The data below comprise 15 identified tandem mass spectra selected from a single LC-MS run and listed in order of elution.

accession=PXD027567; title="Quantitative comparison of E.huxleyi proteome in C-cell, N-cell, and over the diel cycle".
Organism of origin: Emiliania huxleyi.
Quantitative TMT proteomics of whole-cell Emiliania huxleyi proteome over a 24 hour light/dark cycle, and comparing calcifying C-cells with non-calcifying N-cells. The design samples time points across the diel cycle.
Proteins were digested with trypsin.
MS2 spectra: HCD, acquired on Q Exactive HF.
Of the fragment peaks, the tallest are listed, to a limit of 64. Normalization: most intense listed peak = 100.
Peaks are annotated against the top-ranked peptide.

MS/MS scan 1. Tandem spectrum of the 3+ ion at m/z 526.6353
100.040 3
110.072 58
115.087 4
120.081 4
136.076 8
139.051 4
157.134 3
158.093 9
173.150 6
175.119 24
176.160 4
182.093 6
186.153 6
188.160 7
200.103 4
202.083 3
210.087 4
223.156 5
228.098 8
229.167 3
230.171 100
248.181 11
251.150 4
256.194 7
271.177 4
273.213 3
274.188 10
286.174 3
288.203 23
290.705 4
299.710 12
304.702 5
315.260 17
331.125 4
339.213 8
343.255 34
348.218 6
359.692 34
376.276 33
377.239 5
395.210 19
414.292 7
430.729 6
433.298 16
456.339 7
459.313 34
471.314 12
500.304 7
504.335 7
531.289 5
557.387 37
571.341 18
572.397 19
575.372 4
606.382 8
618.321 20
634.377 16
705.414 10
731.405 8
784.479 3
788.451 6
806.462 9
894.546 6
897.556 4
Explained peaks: whole tag at 230.17; a1 at 273.21; y1 at 376.28; y2 at 433.30; b4 at 500.30; y3 at 504.34; b5 at 571.34; y4 at 575.37
Putative IDs:
- (+229.16)-AGAAAM(+15.99)AAAAAAGK(+229.16) at M+1 (probable)

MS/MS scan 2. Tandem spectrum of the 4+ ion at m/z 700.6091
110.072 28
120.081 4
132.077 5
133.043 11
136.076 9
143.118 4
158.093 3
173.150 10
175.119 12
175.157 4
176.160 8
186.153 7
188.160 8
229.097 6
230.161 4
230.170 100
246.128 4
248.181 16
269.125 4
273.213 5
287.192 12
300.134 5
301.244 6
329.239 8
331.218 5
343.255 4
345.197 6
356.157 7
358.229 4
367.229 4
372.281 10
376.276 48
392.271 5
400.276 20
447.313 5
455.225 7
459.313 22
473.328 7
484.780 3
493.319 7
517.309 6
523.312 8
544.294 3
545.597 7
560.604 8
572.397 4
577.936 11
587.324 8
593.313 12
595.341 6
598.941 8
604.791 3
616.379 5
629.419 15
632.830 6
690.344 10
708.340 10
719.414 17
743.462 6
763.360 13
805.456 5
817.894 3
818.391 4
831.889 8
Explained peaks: H immonium at 110.07; F immonium at 120.08; C(cam) immonium at 133.04; Y immonium at 136.08; whole tag at 230.17; b1 at 331.22; y1 at 376.28; y2-CH4SO at 459.31; y2 at 523.31; y3-CH4SO at 572.40; b3 at 593.31; b9++ at 604.79; y4-CH4SO at 629.42; b4 at 708.34; b12++ at 763.36; b13++ at 831.89
Putative IDs:
- (+229.16)-TFDDGTADRPYGHC(+57.02)LVAGIM(+15.99)K(+229.16) at M+1 (probable)

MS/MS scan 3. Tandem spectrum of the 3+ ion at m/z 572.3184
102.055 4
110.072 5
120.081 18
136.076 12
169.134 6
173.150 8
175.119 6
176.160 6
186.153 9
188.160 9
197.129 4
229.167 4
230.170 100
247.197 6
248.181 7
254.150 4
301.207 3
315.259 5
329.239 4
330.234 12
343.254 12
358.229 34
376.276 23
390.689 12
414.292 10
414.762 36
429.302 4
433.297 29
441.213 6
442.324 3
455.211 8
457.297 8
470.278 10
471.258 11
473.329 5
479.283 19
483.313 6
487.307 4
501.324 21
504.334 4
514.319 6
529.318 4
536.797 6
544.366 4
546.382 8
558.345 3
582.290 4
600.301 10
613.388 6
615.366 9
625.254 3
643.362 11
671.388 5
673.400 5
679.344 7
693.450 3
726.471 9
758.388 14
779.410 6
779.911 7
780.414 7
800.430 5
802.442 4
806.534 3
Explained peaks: E immonium at 102.06; F immonium at 120.08; whole tag at 230.17; a1 at 330.23; b1 at 358.23; y1 at 376.28; a2 at 429.30; y2 at 433.30; b2 at 457.30; y6-H2O++ at 470.28; y6++ at 479.28; b3 at 514.32; y7++ at 536.80; y3 at 546.38; a4 at 615.37; b4 at 643.36; y4 at 693.45; b5 at 758.39; y5 at 806.53
Putative IDs:
- (+229.16)-QVGEDELFLGK(+229.16) with a sodium ion in place of a proton (+21.982 Da) (unlocalised) (probable)

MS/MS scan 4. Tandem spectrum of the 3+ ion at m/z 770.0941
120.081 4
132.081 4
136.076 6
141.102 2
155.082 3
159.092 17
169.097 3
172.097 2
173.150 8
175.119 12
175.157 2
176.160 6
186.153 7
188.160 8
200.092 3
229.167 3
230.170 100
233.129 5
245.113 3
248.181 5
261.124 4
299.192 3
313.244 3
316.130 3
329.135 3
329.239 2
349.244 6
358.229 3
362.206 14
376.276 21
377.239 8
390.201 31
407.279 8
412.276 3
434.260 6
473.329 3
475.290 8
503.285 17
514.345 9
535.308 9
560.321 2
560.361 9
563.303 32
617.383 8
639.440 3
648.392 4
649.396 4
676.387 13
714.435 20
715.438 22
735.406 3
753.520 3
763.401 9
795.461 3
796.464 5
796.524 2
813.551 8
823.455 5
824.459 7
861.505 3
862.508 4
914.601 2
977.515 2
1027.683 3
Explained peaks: Y immonium at 136.08; W immonium at 159.09; y1 at 175.12; whole tag at 230.17; a1 at 362.21; b1 at 390.20; y5++ at 407.28; a2 at 475.29; b2 at 503.29; y7++ at 514.35; int(PALK(+229.16)) at 639.44; a4 at 735.41; b4 at 763.40; y5-NH3 at 796.52; y5 at 813.55; y6 at 914.60; y7 at 1027.68
Putative IDs:
- (+229.16)-C(+57.02)LPYWESDITPALK(+229.16)R at M+1 (secure)

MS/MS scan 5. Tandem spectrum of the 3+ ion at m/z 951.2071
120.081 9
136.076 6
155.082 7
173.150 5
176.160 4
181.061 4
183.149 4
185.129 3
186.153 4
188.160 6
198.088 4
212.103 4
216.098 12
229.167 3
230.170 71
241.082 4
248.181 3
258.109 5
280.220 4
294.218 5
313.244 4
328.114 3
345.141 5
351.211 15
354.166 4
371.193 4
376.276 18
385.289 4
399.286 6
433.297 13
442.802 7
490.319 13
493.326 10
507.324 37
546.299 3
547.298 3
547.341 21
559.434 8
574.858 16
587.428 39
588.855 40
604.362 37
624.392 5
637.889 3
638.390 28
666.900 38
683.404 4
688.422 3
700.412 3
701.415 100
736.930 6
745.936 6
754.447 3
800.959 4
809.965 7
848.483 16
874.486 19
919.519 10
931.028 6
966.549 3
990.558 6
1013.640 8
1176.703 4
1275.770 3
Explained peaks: F immonium at 120.08; Y immonium at 136.08; int(PG) at 155.08; int(LA) at 185.13; int(SQ-H2O) at 198.09; int(PGG) at 212.10; int(SQ) at 216.10; whole tag at 230.17; int(QE) at 258.11; b1++ at 294.22; int(SQE) at 345.14; y6++ at 351.21; int(QEL) at 371.19; y1 at 376.28; b3++ at 399.29; y2 at 433.30; b4++ at 442.80; y3 at 490.32; b5++ at 507.32; y4 at 547.34; a1 at 559.43; b1 at 587.43; b6++ at 588.86; y5 at 604.36; b7++ at 638.39; b8++ at 666.90; y6 at 701.42; b10-H2O++ at 736.93; b10++ at 745.94; b11-H2O++ at 800.96; b11++ at 809.97; y7 at 848.48; b12++ at 874.49; y8 at 919.52; b13++ at 931.03; b14++ at 966.55; y9 at 990.56; b5 at 1013.64; b6 at 1176.70; b7 at 1275.77
Putative IDs:
- (+229.16)-K(+229.16)PLSEYVGASQELAAFPGGGGK(+229.16) at M+1 (secure)

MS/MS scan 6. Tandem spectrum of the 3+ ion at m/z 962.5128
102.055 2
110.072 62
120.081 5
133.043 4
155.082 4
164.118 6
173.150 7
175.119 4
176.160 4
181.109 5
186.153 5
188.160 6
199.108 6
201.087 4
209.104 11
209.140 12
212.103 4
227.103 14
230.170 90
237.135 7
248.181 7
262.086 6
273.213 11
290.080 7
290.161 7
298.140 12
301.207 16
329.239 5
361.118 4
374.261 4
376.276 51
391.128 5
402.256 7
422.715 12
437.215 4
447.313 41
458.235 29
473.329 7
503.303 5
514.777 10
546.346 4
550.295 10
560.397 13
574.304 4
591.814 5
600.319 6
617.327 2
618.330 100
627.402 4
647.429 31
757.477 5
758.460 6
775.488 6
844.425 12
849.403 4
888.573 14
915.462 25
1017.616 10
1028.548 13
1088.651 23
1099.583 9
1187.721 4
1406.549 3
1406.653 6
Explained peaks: E immonium at 102.06; H immonium at 110.07; C(cam) immonium at 133.04; int(AH-CO) at 181.11; int(PE-CO) at 199.11; int(EA) at 201.09; int(AH) at 209.10; int(HV-CO) at 209.14; int(PE) at 227.10; whole tag at 230.17; int(HV) at 237.14; int(TC(+57.02)) at 262.09; a1 at 273.21; int(C(+57.02)E) at 290.08; int(PEA) at 298.14; b1 at 301.21; int(C(+57.02)EA) at 361.12; a2 at 374.26; y1 at 376.28; int(TC(+57.02)E) at 391.13; b2 at 402.26; int(EAHV) at 437.22; y2 at 447.31; b3 at 503.30; y3 at 560.40; b4-H2O at 600.32; b4 at 618.33; y4 at 647.43; y5-H2O at 757.48; y5-NH3 at 758.46; y5 at 775.49; b6 at 844.43; b14++ at 849.40; y6 at 888.57; b7 at 915.46; y7 at 1017.62; b8 at 1028.55; y8 at 1088.65; b9 at 1099.58; y9 at 1187.72
Putative IDs:
- (+229.16)-ATTDPEALATC(+57.02)EAHVAELQSLAK(+229.16) at M+1 (secure)

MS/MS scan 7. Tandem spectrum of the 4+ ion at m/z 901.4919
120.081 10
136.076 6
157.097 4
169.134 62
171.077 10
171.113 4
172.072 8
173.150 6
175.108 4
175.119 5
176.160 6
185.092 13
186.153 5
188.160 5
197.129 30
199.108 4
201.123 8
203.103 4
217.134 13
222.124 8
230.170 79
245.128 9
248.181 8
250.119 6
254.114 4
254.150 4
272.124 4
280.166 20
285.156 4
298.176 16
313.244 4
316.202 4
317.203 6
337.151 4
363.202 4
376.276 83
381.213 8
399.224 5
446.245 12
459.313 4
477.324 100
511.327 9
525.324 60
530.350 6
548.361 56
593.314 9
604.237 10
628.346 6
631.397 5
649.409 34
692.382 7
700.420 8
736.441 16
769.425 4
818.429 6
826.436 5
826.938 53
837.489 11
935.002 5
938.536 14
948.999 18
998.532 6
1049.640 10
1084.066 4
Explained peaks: F immonium at 120.08; Y immonium at 136.08; int(VG) at 157.10; int(PV-CO) at 169.13; int(TP-CO) at 171.11; int(GN) at 172.07; int(TT-CO) at 175.11; int(TT-H2O) at 185.09; int(PV) at 197.13; int(TP) at 199.11; int(LS) at 201.12; int(TT) at 203.10; int(PF-CO) at 217.13; whole tag at 230.17; int(PF) at 245.13; int(TPV-H2O) at 280.17; int(GNL) at 285.16; int(TPV) at 298.18; y4-H2O++ at 316.20; b1 at 317.20; y1 at 376.28; int(LSTP) at 399.22; b2 at 446.25; y2-H2O at 459.31; y2 at 477.32; b5++ at 525.32; y3-H2O at 530.35; y3 at 548.36; b3 at 593.31; int(PYNND) at 604.24; int(PFVGNL) at 628.35; y4-H2O at 631.40; y4 at 649.41; b4 at 692.38; y5 at 736.44; b9++ at 769.43; b10-NH3++ at 818.43; b10++ at 826.94; y6 at 837.49; y7 at 938.54; b12++ at 949.00; b13++ at 998.53; b5 at 1049.64; b15++ at 1084.07
Putative IDs:
- (+229.16)-SEFVK(+229.16)PYNNDPFVGNLSTPVTTSTATK(+229.16) at M+1 (secure)

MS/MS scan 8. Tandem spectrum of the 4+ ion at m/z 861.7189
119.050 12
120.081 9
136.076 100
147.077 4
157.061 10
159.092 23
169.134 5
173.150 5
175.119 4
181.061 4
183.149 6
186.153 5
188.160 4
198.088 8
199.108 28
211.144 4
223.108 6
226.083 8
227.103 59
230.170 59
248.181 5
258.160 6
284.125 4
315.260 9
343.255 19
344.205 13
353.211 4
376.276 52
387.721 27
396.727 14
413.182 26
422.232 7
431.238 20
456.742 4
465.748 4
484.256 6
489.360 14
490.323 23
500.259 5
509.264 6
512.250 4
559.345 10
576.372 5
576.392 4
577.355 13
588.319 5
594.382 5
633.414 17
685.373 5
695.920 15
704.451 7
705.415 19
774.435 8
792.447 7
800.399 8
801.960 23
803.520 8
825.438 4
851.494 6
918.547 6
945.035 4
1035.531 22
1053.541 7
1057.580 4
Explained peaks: F immonium at 120.08; Y immonium at 136.08; W immonium at 159.09; int(IP-CO) at 183.15; int(PE-CO) at 199.11; int(IP) at 211.14; int(PE) at 227.10; whole tag at 230.17; a1 at 315.26; b1 at 343.26; y1 at 376.28; int(PEW) at 413.18; y2 at 489.36; b2 at 490.32; int(PEWV) at 512.25; b3-H2O at 559.35; y3 at 576.39; b3 at 577.36; int(DK(+229.16)D) at 588.32; y4 at 633.41; int(PDK(+229.16)D) at 685.37; y9++ at 695.92; y5 at 704.45; b4 at 705.42; b5-H2O at 774.44; b5 at 792.45; int(PDK(+229.16)DD) at 800.40; y11++ at 801.96; y6 at 803.52; y12++ at 851.49; y7 at 918.55; b8-H2O at 1035.53; b8 at 1053.54; y15++ at 1057.58
Putative IDs:
- (+229.16)-IFSQSSSSYIPEWVPDK(+229.16)DDVAGSLK(+229.16) at M+1 (secure)

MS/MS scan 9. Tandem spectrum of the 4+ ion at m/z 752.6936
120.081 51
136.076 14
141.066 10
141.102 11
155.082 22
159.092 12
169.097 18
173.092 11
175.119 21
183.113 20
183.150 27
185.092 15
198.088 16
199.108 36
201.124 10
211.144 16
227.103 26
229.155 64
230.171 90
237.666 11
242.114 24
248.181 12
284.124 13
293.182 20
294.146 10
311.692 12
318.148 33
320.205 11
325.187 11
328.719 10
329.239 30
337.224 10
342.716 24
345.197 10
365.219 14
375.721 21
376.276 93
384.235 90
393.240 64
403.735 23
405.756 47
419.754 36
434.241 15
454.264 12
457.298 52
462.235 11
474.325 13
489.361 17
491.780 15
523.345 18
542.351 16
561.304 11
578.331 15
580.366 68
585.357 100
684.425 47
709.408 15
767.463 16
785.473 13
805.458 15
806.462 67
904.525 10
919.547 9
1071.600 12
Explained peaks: F immonium at 120.08; whole tag at 230.17; int(PEG) at 284.12; int(PLN) at 325.19; b1 at 329.24; int(PGPL) at 365.22; y1 at 376.28; y5++ at 403.74; b2 at 457.30; y2 at 523.35; int(PGPLNV) at 578.33; y3 at 580.37; b3 at 585.36; b4 at 684.43; y4 at 709.41; b5-H2O at 767.46; b5 at 785.47; y5 at 806.46; y6 at 919.55; b9 at 1071.60
Putative IDs:
- (+229.16)-VQQVTASGAPGPLNVGAVVILPEGFK(+229.16) at M+1 (probable)

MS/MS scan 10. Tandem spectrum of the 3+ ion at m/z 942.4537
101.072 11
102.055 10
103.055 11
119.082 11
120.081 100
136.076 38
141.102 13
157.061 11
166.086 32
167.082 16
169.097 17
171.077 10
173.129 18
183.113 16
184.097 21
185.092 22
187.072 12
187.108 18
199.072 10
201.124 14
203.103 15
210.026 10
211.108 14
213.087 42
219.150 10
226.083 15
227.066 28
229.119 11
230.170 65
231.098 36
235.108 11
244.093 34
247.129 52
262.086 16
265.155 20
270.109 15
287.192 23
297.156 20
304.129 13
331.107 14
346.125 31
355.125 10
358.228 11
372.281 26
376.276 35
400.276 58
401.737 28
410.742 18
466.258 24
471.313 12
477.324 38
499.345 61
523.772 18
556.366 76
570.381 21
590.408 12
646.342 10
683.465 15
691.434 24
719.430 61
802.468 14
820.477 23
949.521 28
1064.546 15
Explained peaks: Q immonium at 101.07; E immonium at 102.06; F immonium at 120.08; Y immonium at 136.08; y1 at 166.09; whole tag at 230.17; y2 at 265.16; b1 at 287.19; int(TED) at 346.13; a2 at 372.28; b2 at 400.28; b3 at 499.35; b4 at 556.37; a5 at 691.43; b5 at 719.43; b6-H2O at 802.47; b6 at 820.48; b7 at 949.52; b8 at 1064.55
Putative IDs:
- (+229.16)-GIVGYTEDQVVSSDFVGETC(+57.02)STVF (probable)

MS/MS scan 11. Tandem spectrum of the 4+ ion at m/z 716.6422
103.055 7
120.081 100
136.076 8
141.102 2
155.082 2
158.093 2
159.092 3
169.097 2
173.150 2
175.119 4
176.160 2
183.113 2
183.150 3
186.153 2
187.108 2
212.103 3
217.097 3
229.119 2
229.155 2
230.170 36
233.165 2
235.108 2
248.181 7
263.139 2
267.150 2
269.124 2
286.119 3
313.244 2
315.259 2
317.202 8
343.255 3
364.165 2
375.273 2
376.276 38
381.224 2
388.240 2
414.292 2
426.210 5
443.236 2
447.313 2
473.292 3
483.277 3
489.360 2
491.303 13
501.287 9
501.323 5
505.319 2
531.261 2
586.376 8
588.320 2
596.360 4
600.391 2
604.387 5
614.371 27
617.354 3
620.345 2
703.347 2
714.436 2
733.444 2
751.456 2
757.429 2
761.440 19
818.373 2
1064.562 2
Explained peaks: F immonium at 120.08; int(SV-H2O) at 169.10; int(SV) at 187.11; int(FS-H2O) at 217.10; int(LD) at 229.12; whole tag at 230.17; int(FS) at 235.11; b1 at 317.20; y1 at 376.28; a3 at 473.29; b3-H2O at 483.28; y2 at 491.30; b3 at 501.29; y3-H2O at 586.38; int(DK(+229.16)D) at 588.32; b4-H2O at 596.36; y3 at 604.39; b4 at 614.37; int(DK(+229.16)DD) at 703.35; y4-H2O at 733.44; y4 at 751.46; b5 at 761.44; b8-H2O at 1064.56
Putative IDs:
- (+229.16)-SPSLFFSSVLDK(+229.16)DDDFLDK(+229.16) at M+1 (probable)

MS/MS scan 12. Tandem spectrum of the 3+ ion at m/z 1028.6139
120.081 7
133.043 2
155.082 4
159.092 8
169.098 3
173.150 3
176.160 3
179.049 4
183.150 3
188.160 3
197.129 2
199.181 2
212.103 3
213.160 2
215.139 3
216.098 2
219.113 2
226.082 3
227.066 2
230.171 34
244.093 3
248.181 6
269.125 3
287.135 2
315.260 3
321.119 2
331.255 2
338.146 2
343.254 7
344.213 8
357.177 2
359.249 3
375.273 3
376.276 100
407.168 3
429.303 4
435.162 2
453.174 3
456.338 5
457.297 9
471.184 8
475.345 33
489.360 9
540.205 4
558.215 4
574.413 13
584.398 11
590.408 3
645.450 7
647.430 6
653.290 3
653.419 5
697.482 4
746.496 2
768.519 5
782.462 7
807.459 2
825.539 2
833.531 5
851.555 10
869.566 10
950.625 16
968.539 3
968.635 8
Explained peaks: int(PG) at 155.08; int(VP) at 197.13; int(PGG) at 212.10; int(LV) at 213.16; int(IT) at 215.14; int(TN) at 216.10; whole tag at 230.17; int(PGGG) at 269.13; int(TNA) at 287.14; a1 at 315.26; b1 at 343.25; y1-NH3 at 359.25; y1 at 376.28; b2 at 456.34; int(PGGGSD) at 471.18; y2 at 475.35; y3 at 574.41; b3 at 584.40; y4 at 645.45; b4 at 697.48; y5 at 746.50; b5 at 768.52; y6 at 833.53; b6-H2O at 851.56; b6 at 869.57; b7-H2O at 950.63; b7 at 968.64
Putative IDs:
- (+229.16)-LLQLATVPGGGSDSLVLITNASTAVVK(+229.16) at M+1 (secure)

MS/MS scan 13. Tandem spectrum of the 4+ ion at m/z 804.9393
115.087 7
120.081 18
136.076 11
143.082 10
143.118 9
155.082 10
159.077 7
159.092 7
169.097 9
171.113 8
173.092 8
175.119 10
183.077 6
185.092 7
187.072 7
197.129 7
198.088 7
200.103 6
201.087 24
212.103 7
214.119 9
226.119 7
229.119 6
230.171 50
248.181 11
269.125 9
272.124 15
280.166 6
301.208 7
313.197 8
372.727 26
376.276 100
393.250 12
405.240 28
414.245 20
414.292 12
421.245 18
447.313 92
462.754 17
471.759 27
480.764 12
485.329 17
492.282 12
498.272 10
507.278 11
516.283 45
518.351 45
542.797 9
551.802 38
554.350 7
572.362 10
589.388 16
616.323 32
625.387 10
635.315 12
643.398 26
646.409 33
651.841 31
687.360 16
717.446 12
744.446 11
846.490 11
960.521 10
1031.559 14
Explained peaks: int(AGA) at 200.10; int(AAA) at 214.12; whole tag at 230.17; int(AAE) at 272.12; b1 at 301.21; y1 at 376.28; b2 at 414.29; y2 at 447.31; b3 at 485.33; y3 at 518.35; b4-H2O at 554.35; b4 at 572.36; y4 at 589.39; b5-H2O at 625.39; b5 at 643.40; y5 at 646.41; y6 at 717.45; b6 at 744.45; y7 at 846.49; b8 at 960.52; b9 at 1031.56
Putative IDs:
- (+229.16)-AIASATTDAAEAAAAAVLDAGGTAVEAGAAAK(+229.16) at M+1 (probable)

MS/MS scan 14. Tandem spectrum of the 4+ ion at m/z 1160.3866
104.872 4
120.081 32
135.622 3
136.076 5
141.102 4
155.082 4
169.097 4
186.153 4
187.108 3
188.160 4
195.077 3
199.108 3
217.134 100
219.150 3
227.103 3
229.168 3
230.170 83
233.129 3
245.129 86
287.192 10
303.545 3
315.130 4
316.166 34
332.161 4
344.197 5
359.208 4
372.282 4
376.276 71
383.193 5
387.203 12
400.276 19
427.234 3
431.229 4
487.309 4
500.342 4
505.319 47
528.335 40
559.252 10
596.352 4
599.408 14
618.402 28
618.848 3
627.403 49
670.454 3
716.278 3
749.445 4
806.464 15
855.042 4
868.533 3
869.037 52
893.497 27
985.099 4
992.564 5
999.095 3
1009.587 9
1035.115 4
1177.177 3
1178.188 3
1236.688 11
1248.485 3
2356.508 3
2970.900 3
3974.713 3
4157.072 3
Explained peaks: F immonium at 120.08; Y immonium at 136.08; int(AP-CO) at 141.10; int(PG) at 155.08; int(AP) at 169.10; int(VS) at 187.11; int(PF-CO) at 217.13; whole tag at 230.17; int(PF) at 245.13; b1 at 287.19; int(AAGD) at 315.13; int(APF) at 316.17; int(PYA) at 332.16; int(PFV) at 344.20; a2 at 372.28; y1 at 376.28; int(PGLD) at 383.19; int(APFA) at 387.20; b2 at 400.28; int(PFVS) at 431.23; y2-H2O at 487.31; a3 at 500.34; y2 at 505.32; b3 at 528.34; int(PFAAGD) at 559.25; a4 at 599.41; y3 at 618.40; y9++ at 618.85; b4 at 627.40; y4 at 749.45; y5 at 806.46; b13++ at 869.04; y6 at 893.50; y7 at 992.56; b15++ at 999.10; b8 at 1009.59; b19++ at 1177.18; y9 at 1236.69
Putative IDs:
- (+229.16)-GLQVPGLDTVGIK(+229.16)PYAGEVM(+15.99)APFAAGDASLPFVSGMLEK(+229.16) at M+2 (probable)

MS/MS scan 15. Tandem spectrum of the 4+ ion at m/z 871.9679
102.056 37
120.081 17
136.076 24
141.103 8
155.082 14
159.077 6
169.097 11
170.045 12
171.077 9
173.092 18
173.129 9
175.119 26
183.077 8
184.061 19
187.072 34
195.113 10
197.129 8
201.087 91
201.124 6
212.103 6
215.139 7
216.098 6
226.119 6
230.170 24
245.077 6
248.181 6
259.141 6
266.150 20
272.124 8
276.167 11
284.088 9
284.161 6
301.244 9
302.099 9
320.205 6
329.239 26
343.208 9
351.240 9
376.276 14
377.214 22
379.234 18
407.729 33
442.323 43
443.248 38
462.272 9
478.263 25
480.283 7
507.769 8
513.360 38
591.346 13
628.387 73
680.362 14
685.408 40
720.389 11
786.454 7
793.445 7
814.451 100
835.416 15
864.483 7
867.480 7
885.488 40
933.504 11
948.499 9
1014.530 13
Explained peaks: E immonium at 102.06; int(AP-CO) at 141.10; int(TA-H2O) at 155.08; int(AS) at 159.08; int(AP) at 169.10; int(TA) at 173.09; int(SL-CO) at 173.13; y1 at 175.12; int(EA-H2O) at 183.08; int(AD) at 187.07; int(PP) at 195.11; int(LT-H2O) at 197.13; int(EA) at 201.09; int(SL) at 201.12; int(LT) at 215.14; int(SQ) at 216.10; whole tag at 230.17; int(DE) at 245.08; y2-NH3 at 259.14; int(APP) at 266.15; int(AEA) at 272.12; y2 at 276.17; int(DGE-H2O) at 284.09; a1 at 301.24; int(DGE) at 302.10; b1 at 329.24; y3 at 377.21; int(PPAL) at 379.23; b2 at 442.32; y4 at 478.26; int(PPALT) at 480.28; b3 at 513.36; y5 at 591.35; b4 at 628.39; y12-H2O++ at 680.36; b5 at 685.41; y6 at 720.39; a6 at 786.45; b6 at 814.45; y7 at 835.42; b7-H2O at 867.48; b7 at 885.49; y8 at 948.50; b8 at 1014.53
Putative IDs:
- (+229.16)-VLADGEAEAAPPALTAELASLTSQIDELTTTR at M+1 (secure)